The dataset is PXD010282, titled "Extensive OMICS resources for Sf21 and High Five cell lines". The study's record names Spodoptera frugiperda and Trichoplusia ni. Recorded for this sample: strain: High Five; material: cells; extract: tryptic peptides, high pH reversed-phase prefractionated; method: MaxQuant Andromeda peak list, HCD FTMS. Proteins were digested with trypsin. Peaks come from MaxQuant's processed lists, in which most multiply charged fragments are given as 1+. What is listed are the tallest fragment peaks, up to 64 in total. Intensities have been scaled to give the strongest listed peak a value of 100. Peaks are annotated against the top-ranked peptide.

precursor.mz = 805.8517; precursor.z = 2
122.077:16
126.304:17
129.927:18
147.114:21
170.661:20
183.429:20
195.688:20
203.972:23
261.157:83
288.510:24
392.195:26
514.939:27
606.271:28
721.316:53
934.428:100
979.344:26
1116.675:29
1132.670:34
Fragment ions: 147.11 (y1); 261.16 (y2); 392.20 (y3); 721.32 (y6); 934.43 (y8)
First choice: SSNSDSVNVDDVMNK (90%)
Theoretical neutral mass: 1609.6890 Da | Precursor error: -0.1 ppm | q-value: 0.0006 | Residues the ladder does not order: S1-V7, N8-V9, D10-V12